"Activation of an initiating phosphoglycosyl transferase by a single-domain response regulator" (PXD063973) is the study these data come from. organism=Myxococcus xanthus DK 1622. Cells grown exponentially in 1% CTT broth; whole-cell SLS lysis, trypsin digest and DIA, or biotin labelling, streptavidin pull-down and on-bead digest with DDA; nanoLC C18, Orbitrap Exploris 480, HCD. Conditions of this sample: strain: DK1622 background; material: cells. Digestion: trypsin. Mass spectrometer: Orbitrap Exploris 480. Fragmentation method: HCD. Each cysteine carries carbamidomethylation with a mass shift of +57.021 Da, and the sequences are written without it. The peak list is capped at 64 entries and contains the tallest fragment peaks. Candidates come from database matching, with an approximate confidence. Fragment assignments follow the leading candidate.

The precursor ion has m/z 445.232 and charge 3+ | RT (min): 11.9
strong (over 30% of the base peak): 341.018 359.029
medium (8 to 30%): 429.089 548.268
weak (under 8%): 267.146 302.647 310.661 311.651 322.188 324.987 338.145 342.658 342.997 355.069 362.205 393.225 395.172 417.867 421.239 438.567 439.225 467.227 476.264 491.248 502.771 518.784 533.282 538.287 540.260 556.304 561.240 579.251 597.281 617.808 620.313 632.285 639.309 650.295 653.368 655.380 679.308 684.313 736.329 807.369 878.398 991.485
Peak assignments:
ion	m/z
y4+	362.21
y5+	491.25
y6+	548.27
y7+	679.31
y8+	736.33
y9+	807.37
y10+	878.40
y11+	991.49
y13++	617.81
b7+	655.38
p-H2O+++	439.23
Sequences that fit:
1. VDKLAAGMGEGSAK - 0.90
Modified residues: none | Calculated monoisotopic mass: 1332.6708 Da | Source protein: DNA polymerase III subunit gamma/tau (dnaX, Q1DAZ7) | Residues: 372-385 | Stretches of unproven order: D2-K3, G11-K14
Probably co-isolated: AEHGPSASGM(ox)AFR/3 at m/z 445.20, with y2+ 322.19, b3+ 338.15, y3+ 393.23, y4+ 540.26, b6+ 579.25, y5+ 597.28, y6+ 684.31